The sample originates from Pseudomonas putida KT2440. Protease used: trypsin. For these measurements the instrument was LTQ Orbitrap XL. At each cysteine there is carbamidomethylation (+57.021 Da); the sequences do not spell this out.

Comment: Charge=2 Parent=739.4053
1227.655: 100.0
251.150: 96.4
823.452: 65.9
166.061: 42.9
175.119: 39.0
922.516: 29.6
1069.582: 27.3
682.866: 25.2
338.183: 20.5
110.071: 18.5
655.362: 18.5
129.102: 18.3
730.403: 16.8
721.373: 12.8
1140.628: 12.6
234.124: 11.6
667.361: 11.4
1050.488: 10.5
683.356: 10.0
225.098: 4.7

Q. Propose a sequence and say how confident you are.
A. IHSAFVGVAGNHIR
Estimated probability: 99%

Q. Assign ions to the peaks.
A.
110.07,H immonium
175.12,y1+
225.10,internal HS
251.15,b2+
338.18,b3+
655.36,b6+
667.36,y6+
682.87,y13++
730.40,precursor-H2O++
823.45,y8+
922.52,y9+
1069.58,y10+
1140.63,y11+
1227.66,y12+

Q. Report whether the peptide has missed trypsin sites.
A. No site was missed.